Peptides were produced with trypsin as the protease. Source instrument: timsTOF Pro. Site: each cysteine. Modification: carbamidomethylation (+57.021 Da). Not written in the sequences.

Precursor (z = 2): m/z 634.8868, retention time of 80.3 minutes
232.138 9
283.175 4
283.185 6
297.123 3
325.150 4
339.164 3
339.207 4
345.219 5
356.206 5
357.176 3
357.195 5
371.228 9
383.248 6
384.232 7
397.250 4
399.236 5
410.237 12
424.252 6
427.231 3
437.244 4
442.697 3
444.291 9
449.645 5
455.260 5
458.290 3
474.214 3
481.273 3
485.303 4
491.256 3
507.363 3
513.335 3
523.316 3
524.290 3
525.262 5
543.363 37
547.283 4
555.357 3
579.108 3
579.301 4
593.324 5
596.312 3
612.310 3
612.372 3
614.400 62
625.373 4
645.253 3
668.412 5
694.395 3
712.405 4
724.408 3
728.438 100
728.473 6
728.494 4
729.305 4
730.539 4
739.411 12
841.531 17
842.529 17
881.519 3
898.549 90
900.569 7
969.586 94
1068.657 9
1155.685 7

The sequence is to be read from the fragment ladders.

Neutral precursor mass: 1267.759 Da, from m/z 634.8868 at charge 2+.

From the C-terminus, the y series, with water plus one proton (19.018) as its origin:
y2 232.138: +213.120 = a gap consistent with G + R, or N + V
y3 345.219: +113.081 = L/I
y4 444.291: +99.072 = V
y5 543.363: +99.072 = V
y6 614.400: +71.037 = A
y7 728.438: +114.038 = N
y8 841.531: +113.093 = L/I
y9 898.549: +57.018 = G
y10 969.586: +71.037 = A
y11 1068.657: +99.071 = V
y12 1155.685: +87.028 = S
Going from the last y ion to the whole peptide (MH+): 113.08 = L/I

Partial sequence: LSVAGLNAVVL<gap 213.120>. Mass does not tell L from I, so L stands for either.

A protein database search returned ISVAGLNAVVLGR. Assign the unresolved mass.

213.120 = GR (calculated 213.123)
Its calculated mass is 1267.761 Da, and the precursor gives 1267.759.

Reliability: very high, 99%
Peaks accounted for:
232.138	y(2)
345.219	y(3)
444.291	y(4)
543.363	y(5)
614.400	y(6)
728.438	y(7)
841.531	y(8)
898.549	y(9)
969.586	y(10)
485.303	y(10)²⁺
1068.657	y(11)
1155.685	y(12)
371.228	b(4)
356.206	y(7)-NH3²⁺
881.519	y(9)-NH3
410.237	b(5)-H2O
523.316	b(6)-H2O
842.529	y(8)+i